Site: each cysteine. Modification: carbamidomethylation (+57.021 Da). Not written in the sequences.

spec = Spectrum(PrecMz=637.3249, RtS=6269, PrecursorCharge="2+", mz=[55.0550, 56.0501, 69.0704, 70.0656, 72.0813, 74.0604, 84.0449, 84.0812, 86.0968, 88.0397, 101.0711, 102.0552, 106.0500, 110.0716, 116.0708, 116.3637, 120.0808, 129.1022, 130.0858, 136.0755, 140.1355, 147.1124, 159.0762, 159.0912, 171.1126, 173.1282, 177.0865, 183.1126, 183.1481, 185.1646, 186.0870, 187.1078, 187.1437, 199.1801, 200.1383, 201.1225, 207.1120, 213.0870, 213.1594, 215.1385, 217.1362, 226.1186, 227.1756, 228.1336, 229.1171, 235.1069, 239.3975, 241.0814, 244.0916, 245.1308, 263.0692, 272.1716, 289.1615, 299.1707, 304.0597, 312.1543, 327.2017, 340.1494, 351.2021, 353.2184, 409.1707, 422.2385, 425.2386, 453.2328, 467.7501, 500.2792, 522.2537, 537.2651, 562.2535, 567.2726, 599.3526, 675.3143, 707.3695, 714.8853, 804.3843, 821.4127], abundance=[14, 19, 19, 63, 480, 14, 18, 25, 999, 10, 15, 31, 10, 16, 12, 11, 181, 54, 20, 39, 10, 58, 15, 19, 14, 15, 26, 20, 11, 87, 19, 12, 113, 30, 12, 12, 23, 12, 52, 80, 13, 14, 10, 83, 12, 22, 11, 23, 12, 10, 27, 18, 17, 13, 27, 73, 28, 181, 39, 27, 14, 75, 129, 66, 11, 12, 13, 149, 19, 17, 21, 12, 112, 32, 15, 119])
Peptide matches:
1. [-17.0265]-QEVINAVDAGFK (99%)
Mods: cyclisation to pyroglutamate on the N-terminus; Elemental formula: C57H88N14O19; Mass error: +0.2 ppm; Explained intensity: 78%; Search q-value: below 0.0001; Protein: Glutamate synthase [NADH] (CNAG_04862, J9VXJ9); Protein positions: 609-620; Neutral mass: 1272.635 Da; Stretches of unproven order: Q1-E2, A6-V7, G10-F11
What each peak is:
ion	m/z
y1	147.1124
y3	351.2021
y4	422.2385
y5	537.2651
y7	707.3695
y8	821.4127
y9²⁺	467.7501
b2	241.0814
b3	340.1494
b4	453.2328
b5	567.2726
y1-H2O	129.1022
y1-NH3	130.0858
y8-NH3	804.3843
a1	84.0449
a2	213.0870
a3	312.1543
a4	425.2386
internal AV	171.1126
internal VI-CO	185.1646
internal NA	186.0870
internal IN-CO	200.1383
internal EV-CO	201.1225
internal VI	213.1594
internal IN	228.1336
internal EV	229.1171
internal DAG	244.0916
internal INA	299.1707
internal VIN	327.2017
imm(V)	72.0813
imm(K-NH3)	84.0812
imm(L/I)	86.0968
imm(D)	88.0397
imm(Q)	101.0711
imm(E)	102.0552
imm(F)	120.0808

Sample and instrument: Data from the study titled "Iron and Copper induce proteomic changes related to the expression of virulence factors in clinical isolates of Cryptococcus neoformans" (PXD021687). The analysed material came from Cryptococcus neoformans VNI. Conditions of this sample: strain: clinical isolate 2807 (VNI); material: cytoplasmic protein extract of yeast cells; medium: minimal medium. The digestion used trypsin. The measurements were made on Q Exactive HF.